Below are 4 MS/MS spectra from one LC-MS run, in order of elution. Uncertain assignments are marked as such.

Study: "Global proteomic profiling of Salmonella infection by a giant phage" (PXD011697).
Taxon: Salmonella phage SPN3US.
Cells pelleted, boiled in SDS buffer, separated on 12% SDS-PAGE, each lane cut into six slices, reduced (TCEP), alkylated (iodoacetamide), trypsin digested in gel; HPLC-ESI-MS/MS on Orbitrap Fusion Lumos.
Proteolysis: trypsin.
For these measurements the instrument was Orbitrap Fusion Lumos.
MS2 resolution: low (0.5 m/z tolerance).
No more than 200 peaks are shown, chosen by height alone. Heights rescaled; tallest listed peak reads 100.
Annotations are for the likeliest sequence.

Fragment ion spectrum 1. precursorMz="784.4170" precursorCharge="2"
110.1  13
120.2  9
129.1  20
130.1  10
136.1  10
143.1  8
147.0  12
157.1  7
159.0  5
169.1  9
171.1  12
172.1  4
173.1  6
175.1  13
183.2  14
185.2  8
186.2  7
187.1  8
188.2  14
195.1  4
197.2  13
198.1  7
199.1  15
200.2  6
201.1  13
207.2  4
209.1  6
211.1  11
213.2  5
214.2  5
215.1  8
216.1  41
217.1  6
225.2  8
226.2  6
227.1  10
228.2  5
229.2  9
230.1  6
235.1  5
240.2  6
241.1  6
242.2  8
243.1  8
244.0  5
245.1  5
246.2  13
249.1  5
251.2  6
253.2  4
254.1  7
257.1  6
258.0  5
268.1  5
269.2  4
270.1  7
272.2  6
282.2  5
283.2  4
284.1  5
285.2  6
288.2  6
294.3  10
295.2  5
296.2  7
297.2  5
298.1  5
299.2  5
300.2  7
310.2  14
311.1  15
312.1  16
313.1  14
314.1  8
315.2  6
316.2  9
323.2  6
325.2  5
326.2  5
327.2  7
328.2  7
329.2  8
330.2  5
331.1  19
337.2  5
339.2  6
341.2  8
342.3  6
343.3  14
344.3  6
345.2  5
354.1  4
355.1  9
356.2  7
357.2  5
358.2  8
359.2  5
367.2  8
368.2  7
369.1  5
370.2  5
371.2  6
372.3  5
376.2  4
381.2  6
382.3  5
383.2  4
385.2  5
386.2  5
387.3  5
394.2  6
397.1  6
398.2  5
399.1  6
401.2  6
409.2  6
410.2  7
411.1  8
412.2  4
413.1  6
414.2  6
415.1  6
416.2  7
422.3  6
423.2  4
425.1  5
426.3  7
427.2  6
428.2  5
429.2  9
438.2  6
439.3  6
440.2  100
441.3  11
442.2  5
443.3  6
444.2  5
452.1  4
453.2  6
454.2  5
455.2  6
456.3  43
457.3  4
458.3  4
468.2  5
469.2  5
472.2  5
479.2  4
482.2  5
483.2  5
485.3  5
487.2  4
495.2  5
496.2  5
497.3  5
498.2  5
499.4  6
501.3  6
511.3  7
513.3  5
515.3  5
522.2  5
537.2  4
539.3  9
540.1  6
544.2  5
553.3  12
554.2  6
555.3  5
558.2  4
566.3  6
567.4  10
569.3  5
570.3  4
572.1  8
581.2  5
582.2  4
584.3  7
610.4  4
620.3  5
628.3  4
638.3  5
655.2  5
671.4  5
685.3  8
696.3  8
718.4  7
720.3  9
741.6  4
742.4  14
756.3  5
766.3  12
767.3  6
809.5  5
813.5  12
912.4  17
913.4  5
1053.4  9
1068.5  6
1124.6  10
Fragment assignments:
* 129.1 = y1-H2O
* 147.0 = y1
* 188.2 = a2
* 199.1 = b2-NH3
* 216.1 = b2
* 246.2 = y2
* 331.1 = b3
* 343.3 = y3
* 440.2 = y4
* 441.3 = y4 iso1
* 487.2 = a5
* 498.2 = b5-NH3
* 553.3 = y5
* 696.3 = y6
* 1053.4 = y9
* 1124.6 = y10
Rank 1: NTDIADELE(me)LPPVK
Conf.: medium, 75%
Competing matches: NTDIADE(me)LELPPVK (very low, 10%); anything else (very low, 15%)
These differ only in where the modification sits.
Precursor neutral mass: 1566.819 Da

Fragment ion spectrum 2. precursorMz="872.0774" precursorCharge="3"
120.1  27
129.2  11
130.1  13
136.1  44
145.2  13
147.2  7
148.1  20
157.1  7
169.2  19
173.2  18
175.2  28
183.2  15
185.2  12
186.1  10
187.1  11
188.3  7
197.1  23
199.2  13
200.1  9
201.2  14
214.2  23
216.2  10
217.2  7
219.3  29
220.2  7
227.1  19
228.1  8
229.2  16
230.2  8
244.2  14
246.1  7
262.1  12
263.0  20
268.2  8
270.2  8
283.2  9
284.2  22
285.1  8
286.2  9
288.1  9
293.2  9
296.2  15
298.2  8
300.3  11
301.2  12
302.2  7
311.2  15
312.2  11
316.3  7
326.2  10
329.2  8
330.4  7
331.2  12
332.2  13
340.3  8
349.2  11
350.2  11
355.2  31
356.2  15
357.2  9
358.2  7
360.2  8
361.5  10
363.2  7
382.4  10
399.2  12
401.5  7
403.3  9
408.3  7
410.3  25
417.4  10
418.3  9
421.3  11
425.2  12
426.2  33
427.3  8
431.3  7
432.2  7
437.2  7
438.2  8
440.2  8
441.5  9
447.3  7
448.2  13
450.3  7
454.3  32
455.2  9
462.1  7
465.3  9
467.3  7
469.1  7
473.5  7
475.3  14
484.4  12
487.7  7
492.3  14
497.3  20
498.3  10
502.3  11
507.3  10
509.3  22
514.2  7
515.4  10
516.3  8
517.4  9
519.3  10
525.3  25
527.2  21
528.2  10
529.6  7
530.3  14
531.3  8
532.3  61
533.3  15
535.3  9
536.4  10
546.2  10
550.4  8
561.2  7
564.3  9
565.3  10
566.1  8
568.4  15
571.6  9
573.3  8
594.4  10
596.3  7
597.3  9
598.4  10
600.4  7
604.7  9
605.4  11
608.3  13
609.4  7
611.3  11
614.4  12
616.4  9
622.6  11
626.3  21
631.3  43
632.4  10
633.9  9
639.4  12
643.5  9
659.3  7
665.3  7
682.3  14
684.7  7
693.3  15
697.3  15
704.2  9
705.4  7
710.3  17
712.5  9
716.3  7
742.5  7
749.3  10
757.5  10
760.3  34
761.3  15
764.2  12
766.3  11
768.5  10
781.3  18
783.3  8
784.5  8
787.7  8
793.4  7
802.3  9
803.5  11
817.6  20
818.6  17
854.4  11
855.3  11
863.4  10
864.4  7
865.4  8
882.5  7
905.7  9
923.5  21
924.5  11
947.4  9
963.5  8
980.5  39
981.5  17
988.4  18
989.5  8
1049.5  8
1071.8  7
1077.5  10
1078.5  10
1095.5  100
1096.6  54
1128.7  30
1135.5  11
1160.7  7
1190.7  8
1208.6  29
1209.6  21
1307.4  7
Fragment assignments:
* 136.1 = imm(Y)
* 157.1 = y1-H2O
* 173.2 = b2
* 175.2 = y1
* 270.2 = b3
* 316.3 = y7(2+)
* 399.2 = b4
* 418.3 = y4
* 438.2 = b5-H2O
* 475.3 = y5
* 509.3 = b6-H2O
* 527.2 = b6
* 532.3 = y6
* 533.3 = y6 iso1
* 608.3 = b7-H2O
* 609.4 = b7-H2O iso1
* 626.3 = b7
* 631.3 = y7
* 632.4 = y7 iso1
* 697.3 = b8
* 760.3 = y8 or b15(2+)
* 793.4 = b9-H2O
* 865.4 = b10-NH3
* 882.5 = b10
* 923.5 = y9
* 924.5 = y9 iso1
* 963.5 = y10-NH3
* 980.5 = y10
* 981.5 = y10 iso1
* 1077.5 = y11-H2O
* 1078.5 = y11-NH3
* 1095.5 = y11
* 1096.6 = y11 iso1
* 1208.6 = y12
* 1209.6 = y12 iso1
Rank 1: TAPEGAVANAYDM(ox)VIN(deam)GYEVGGGSVR
Conf.: low, 40%
Competing matches: anything else (low, 60%)
Precursor neutral mass: 2613.210 Da

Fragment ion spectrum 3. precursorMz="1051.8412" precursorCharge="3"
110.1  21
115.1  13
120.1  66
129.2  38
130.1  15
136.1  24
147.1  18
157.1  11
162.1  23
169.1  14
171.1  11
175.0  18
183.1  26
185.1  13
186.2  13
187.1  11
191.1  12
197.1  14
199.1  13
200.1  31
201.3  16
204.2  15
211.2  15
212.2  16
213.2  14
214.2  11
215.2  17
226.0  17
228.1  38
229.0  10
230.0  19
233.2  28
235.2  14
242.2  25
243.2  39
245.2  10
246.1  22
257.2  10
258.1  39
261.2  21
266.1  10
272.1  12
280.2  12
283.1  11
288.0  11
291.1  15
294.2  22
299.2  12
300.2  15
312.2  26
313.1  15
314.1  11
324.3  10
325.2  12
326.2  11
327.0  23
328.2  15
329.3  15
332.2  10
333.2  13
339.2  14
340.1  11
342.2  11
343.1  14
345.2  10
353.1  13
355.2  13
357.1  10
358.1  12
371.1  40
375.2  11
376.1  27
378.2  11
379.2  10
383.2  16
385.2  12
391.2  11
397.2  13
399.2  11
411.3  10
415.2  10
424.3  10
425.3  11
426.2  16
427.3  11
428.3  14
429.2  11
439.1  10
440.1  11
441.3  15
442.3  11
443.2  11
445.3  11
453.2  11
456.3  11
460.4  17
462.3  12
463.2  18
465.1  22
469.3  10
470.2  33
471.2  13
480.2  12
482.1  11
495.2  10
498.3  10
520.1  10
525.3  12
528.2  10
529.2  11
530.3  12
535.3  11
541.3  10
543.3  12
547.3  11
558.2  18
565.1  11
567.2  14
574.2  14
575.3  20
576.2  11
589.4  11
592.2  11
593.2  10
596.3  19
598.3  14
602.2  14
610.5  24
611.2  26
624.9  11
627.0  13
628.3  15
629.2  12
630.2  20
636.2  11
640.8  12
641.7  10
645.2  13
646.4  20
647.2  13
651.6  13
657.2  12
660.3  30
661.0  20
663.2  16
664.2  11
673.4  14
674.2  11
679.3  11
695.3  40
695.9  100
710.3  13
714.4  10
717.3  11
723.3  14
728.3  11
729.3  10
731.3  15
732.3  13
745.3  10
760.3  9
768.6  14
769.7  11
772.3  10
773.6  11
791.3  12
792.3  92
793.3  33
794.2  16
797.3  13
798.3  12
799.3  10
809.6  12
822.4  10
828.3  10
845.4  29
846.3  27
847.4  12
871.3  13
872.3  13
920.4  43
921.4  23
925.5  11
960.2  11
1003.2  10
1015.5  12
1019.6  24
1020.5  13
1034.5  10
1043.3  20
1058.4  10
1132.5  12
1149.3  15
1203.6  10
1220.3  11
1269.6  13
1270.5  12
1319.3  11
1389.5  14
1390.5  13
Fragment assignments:
* 120.1 = imm(F)
* 147.1 = y1
* 204.2 = y2
* 261.2 = b2
* 291.1 = y3
* 358.1 = b3-H2O
* 376.1 = b3
* 465.1 = y5
* 574.2 = b5-H2O
* 592.2 = b5
* 596.3 = y6
* 660.3 = b12(2+)
* 663.2 = b6
* 695.3 = y7
* 695.9 = b13(2+)
* 792.3 = y8
* 793.3 = y8 iso1
* 920.4 = y9
* 921.4 = y9 iso1
* 1019.6 = y10
* 1020.5 = y10 iso1
* 1132.5 = y11
* 1149.3 = b10
Rank 1: (ac)-FADSEASFHDAVAAVGFPC(cam)IVKPVMSSSGK
Conf.: fairly high, 85%
Competing matches: anything else (very low, 15%)
Modifications: acetylation on the N-terminus and carbamidomethylation on C19
Precursor neutral mass: 3152.502 Da

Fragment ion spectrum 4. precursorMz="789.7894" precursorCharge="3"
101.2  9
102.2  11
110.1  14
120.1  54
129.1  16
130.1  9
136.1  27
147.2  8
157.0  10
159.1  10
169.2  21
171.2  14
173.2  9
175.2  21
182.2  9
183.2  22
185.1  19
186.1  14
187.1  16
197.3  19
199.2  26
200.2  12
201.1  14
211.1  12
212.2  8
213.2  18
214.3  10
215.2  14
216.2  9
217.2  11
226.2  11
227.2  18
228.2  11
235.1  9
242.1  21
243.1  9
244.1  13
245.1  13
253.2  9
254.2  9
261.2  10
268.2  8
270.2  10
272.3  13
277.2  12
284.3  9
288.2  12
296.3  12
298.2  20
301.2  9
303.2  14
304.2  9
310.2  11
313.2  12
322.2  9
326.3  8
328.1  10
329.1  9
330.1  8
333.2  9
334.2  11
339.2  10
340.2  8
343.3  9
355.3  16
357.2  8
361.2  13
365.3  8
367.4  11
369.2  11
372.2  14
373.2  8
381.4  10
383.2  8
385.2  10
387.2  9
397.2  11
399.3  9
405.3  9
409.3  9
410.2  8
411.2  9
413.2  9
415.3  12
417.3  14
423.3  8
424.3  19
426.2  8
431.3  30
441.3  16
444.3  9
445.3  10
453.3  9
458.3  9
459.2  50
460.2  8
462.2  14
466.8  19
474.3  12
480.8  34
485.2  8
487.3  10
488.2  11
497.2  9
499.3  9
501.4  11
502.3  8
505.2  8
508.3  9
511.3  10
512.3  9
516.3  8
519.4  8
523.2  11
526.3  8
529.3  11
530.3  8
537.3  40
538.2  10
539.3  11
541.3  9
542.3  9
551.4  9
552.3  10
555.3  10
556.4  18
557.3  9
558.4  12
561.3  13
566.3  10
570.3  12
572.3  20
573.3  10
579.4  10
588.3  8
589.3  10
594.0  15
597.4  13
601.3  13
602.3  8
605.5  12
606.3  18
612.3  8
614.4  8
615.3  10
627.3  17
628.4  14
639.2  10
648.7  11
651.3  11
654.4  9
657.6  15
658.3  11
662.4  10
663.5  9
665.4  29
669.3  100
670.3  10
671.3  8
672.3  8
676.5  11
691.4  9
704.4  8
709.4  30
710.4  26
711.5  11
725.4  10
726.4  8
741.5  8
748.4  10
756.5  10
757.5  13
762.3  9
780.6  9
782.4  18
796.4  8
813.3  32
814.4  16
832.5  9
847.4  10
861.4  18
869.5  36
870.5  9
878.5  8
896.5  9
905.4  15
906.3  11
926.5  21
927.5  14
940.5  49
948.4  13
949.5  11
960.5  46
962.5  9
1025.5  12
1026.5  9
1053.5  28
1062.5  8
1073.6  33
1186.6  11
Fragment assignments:
* 110.1 = imm(H)
* 147.2 = y1
* 211.1 = b2
* 254.2 = a3
* 301.2 = y3
* 372.2 = y4
* 459.2 = y5
* 460.2 = y5 iso1
* 480.8 = b9(2+)
* 537.3 = b10(2+)
* 566.3 = b5
* 572.3 = y6
* 573.3 = y6 iso1
* 594.0 = b11(2+)
* 665.4 = b6
* 669.3 = y7
* 670.3 = y7 iso1
* 704.4 = y14(2+)
* 762.3 = b7
* 782.4 = y8
* 861.4 = b8
* 869.5 = y9
* 870.5 = y9 iso1
* 940.5 = y10
* 960.5 = b9
* 1053.5 = y11
* 1073.6 = b10
* 1186.6 = b11
Rank 1: LPAHM(ox)VPVVLLQLASLPLSAN(-nh3)GK
Conf.: low, 55%
Competing matches: anything else (low, 45%)
Precursor neutral mass: 2366.346 Da